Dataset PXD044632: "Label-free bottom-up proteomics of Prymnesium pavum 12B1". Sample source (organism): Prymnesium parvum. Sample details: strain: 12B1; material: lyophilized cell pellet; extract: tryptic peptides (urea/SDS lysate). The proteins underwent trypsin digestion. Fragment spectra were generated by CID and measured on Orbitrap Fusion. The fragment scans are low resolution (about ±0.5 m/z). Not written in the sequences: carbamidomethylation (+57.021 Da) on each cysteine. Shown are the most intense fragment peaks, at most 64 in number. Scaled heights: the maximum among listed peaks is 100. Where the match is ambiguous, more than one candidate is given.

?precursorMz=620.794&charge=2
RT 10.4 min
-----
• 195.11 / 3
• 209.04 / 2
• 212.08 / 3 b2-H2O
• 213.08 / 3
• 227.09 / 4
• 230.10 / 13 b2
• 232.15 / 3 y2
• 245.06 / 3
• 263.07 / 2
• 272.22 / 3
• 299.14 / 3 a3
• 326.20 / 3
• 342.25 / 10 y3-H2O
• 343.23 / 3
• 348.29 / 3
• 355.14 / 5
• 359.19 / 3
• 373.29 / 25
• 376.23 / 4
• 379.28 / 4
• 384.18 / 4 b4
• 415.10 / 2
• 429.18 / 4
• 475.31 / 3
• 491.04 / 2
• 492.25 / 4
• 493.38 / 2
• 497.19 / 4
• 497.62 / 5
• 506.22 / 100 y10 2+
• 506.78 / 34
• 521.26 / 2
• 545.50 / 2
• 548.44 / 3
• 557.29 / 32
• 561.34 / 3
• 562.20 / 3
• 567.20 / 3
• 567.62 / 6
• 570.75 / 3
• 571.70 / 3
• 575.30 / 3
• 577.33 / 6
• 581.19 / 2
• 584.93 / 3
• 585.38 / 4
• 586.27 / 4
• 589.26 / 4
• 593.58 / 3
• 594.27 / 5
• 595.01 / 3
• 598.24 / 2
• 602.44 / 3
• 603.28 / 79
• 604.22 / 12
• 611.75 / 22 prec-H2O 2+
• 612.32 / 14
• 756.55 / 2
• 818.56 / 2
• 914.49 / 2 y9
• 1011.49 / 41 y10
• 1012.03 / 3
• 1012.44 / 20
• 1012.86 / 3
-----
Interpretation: TQPGTGAHMQGR
Reliability: confident
PTMs: none | Molecular formula: C49H81N19O17S | Theoretical neutral mass: 1239.5779 Da | Explained intensity: 36% | Precursor neutral mass: 1239.573 Da